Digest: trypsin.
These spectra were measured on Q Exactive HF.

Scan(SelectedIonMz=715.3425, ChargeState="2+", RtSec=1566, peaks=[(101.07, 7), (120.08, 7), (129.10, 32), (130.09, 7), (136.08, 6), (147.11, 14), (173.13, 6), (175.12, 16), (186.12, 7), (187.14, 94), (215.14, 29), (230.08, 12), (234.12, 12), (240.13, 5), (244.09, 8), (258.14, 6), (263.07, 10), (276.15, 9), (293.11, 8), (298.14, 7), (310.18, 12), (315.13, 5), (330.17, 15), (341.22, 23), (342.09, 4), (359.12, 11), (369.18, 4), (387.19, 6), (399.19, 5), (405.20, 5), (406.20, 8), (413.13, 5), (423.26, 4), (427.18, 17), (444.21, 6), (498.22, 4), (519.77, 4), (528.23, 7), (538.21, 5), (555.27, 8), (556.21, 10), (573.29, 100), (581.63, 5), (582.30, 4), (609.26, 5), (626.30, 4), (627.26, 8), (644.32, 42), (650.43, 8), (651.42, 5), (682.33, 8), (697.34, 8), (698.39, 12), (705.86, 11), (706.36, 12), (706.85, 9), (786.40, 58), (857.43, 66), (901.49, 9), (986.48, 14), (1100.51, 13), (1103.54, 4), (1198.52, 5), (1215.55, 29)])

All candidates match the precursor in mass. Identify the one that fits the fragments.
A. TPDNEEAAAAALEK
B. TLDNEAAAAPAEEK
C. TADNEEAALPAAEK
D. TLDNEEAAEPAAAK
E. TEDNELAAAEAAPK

Final answer: B, TLDNEAAAAPAEEK. How many b and y ions match? 2 for A, 13 for B, 2 for C, 8 for D and 1 for E.

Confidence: firm
Fragment assignments: y1-H2O at 129.10 | y1-NH3 at 130.09 | y1 at 147.11 | a2 at 187.14 | b2 at 215.14 | internal DN at 230.08 | internal AAP at 240.13 | internal NE at 244.09 | y2-H2O at 258.14 | y2 at 276.15 | internal PAE at 298.14 | internal NEA at 315.13 | b3 at 330.17 | internal DNE at 359.12 | internal APAE at 369.18 | y3-H2O at 387.19 | y3 at 405.20 | b4-NH3 at 427.18 | b4 at 444.21 | y5 at 573.29 | b6-NH3 at 627.26 | y6 at 644.32 | y8 at 786.40 | y9 at 857.43 | y10 at 986.48 | y11 at 1100.51 | y12-NH3 at 1198.52 | y12 at 1215.55